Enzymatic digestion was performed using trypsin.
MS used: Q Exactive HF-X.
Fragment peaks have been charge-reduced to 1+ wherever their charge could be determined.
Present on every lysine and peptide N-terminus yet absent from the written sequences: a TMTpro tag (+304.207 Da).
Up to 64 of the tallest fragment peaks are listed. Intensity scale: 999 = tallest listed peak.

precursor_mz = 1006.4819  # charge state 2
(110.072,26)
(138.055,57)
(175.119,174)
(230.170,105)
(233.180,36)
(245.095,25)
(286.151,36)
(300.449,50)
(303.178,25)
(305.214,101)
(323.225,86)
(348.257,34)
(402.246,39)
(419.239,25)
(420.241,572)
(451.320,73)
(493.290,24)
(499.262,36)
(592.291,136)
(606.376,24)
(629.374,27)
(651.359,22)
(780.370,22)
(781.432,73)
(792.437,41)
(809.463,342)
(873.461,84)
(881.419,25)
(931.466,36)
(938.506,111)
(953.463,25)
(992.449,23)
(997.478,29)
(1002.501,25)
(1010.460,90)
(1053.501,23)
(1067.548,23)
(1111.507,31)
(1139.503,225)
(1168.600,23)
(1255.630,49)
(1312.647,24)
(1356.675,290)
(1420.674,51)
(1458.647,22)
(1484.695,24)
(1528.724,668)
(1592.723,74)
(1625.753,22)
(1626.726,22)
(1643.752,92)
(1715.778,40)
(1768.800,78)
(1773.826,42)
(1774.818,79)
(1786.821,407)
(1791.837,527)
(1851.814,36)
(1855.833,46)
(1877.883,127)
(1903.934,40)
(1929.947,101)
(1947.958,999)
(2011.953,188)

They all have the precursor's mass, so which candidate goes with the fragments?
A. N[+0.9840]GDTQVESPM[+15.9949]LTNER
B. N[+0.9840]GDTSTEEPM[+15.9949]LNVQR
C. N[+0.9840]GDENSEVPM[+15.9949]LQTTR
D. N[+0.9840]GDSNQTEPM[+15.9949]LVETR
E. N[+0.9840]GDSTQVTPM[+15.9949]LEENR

Choose B, N[+0.9840]GDTSTEEPM[+15.9949]LNVQR. b and y ions that find a matching peak: 5 for A, 14 for B, 5 for C, 5 for D and 6 for E.

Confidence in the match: strong, 90%
Next best: N[+0.9840]GDTSTEEP[+15.9949]MLNVQR (very weak, 10%)
Peak annotations for the leading candidate: y1+ at 175.119, y2-NH3+ at 286.151, y2+ at 303.178, whole tag at 305.214, y3+ at 402.246, b1+ at 420.241, y4-NH3+ at 499.262, b3+ at 592.291, y5+ at 629.374, b5+ at 780.370, y7-CH4SO+ at 809.463, y7+ at 873.461, b6+ at 881.419, y8-CH4SO+ at 938.506, b7-H2O+ at 992.449, prec-H2O++ at 997.478, y8+ at 1002.501, b7+ at 1010.460, y9-CH4SO+ at 1067.548, a8+ at 1111.507, b8+ at 1139.503, y10-CH4SO+ at 1168.600, y11-CH4SO+ at 1255.630, y12-CH4SO+ at 1356.675, y12+ at 1420.674, y14-CH4SO+ at 1528.724, y14+ at 1592.723, prec+ at 2011.953